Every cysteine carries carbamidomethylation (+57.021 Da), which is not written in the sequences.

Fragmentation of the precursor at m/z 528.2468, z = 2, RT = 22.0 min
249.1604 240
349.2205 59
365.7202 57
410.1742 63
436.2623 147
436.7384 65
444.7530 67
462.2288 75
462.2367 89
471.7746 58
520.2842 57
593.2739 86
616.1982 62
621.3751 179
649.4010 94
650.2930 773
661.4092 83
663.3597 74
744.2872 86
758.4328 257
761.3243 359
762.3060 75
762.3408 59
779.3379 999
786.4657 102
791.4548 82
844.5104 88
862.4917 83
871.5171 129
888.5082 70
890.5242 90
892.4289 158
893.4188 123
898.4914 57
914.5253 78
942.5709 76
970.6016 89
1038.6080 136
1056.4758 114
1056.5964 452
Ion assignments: a2 = 249.1604; y4 = 462.2288; y5 = 593.2739; y6 = 650.2930; y7-H2O = 761.3243; y7-NH3 = 762.3060; y7 = 779.3379; y8 = 892.4289
Top candidate: YLEGMSNNK
ID confidence: very strong
PTMs: none
Elemental formula: C44H70N12O16S
Monoisotopic mass: 1054.4753 Da
Error: +3.5 ppm
Share of listed intensity explained: 45%
Bonds covered: 5 of 8
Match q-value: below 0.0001
Neutral mass: 1054.479 Da

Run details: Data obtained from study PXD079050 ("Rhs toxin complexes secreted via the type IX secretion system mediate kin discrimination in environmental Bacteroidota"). The sample analysed here came from Chryseobacterium nematophagum. Sample conditions: material: culture supernatant (secreted proteins); genotype: wild type; time: overnight culture; extract: TCA precipitation. Digestion enzyme: trypsin. Spectra from timsTOF HT.